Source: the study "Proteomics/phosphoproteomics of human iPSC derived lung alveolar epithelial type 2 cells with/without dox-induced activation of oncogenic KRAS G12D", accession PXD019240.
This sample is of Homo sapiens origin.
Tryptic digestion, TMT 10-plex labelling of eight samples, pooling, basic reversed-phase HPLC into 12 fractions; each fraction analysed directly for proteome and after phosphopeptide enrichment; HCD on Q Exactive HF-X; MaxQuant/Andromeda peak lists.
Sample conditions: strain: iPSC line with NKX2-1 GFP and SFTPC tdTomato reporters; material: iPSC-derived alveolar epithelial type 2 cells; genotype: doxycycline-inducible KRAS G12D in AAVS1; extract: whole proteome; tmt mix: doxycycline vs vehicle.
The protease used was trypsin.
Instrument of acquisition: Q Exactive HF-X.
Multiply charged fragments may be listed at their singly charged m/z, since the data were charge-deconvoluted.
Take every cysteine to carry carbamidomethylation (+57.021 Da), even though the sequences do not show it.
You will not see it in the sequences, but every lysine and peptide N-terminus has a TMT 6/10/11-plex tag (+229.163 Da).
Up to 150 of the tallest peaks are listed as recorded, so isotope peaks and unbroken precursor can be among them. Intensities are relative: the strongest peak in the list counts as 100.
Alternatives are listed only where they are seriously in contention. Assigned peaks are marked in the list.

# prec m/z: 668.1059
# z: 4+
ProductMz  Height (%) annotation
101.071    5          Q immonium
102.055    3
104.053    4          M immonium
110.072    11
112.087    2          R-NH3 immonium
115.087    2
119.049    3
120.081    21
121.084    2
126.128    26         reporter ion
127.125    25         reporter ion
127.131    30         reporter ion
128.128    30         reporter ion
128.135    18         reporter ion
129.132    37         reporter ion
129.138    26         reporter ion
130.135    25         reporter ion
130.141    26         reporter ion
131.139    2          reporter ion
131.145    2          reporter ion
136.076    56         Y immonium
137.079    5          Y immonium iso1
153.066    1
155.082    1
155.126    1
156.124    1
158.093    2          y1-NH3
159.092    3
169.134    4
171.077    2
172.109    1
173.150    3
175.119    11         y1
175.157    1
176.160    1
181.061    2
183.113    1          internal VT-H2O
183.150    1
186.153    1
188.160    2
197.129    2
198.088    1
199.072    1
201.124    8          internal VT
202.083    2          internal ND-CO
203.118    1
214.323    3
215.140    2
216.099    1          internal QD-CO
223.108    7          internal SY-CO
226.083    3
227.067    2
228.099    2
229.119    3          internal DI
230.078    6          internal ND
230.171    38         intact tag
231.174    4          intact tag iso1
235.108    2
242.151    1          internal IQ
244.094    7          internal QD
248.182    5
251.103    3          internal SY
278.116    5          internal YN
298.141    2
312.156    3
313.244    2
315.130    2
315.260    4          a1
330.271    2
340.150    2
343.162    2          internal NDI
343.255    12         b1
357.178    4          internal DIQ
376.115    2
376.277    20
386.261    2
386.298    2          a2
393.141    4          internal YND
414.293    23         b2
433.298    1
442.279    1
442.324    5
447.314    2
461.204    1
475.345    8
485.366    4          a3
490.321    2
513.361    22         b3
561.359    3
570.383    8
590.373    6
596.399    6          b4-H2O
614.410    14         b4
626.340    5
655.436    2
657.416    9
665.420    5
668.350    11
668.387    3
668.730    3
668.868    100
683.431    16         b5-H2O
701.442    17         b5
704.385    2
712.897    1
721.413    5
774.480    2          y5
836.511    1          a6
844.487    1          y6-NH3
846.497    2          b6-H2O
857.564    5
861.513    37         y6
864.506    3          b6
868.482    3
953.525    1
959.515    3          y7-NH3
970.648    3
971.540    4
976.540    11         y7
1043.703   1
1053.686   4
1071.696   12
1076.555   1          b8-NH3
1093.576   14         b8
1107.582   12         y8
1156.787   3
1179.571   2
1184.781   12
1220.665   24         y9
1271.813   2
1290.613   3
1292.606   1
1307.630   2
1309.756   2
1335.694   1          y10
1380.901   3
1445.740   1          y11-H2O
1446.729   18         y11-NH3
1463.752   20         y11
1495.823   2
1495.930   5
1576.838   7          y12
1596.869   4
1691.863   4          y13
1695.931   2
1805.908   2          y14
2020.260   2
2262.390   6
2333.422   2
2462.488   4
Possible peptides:
* LAVTSYNDIQDLMDSGNKAR [confident, 99%]
Modifications: only the fixed ones
Elemental formula: C108[13C]8H191N29[15N]2O38S
Calculated monoisotopic mass: 2668.3896 Da
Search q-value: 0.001
Species: Homo sapiens
Measured neutral mass: 2668.394 Da
Residues the ladder does not order: G16-A19